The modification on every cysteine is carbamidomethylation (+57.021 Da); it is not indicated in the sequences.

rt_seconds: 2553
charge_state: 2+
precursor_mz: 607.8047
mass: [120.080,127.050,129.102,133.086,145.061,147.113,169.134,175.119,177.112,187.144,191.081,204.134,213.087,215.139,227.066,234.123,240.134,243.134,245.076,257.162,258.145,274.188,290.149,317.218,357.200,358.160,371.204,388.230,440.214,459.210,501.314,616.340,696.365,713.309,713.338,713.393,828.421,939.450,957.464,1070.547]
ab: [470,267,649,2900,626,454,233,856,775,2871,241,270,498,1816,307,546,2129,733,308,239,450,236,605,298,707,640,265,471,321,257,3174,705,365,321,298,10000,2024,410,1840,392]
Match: [+43.0058]-TLEDPDLNVR
Assignment confidence: 99%
Modifications: carbamylation on the N-terminus
Monoisotopic mass: 1213.5939 Da
Mass error: +0.8 ppm
Explained intensity: 72%
Backbone bonds with an ion: 9 of 9
From protein: Cullin-associated NEDD8-dissociated protein 1 (CAND1, Q86VP6)
Position in protein: 1014-1023
Observed mass: 1213.595 Da
Residues whose order the peaks leave open: none
Ion assignments:
145.061	b1
175.119	y1
213.087	int(DP)
215.139	int(LE-CO)
227.066	int(ED-H2O)
240.134	b2-H2O
243.134	int(LE)
245.076	int(ED)
257.162	y2-NH3
258.145	b2
274.188	y2
357.200	y6++
358.160	int(LED)
371.204	y3-NH3
388.230	y3
440.214	int(PDLN)
501.314	y4
616.340	y5
696.365	y6-NH3
713.393	y6
828.421	y7
939.450	y8-H2O
957.464	y8
1070.547	y9

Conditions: Species of origin: Homo sapiens. Conditions of this sample: clinical group: histologically normal; time: adult; material: monocytes; extract: basic reversed-phase peptide fractionation; method: basic reversed-phase fractionation, LTQ Orbitrap Elite; fraction: 14. Enzyme: trypsin. Tandem mass spectra were obtained by HCD.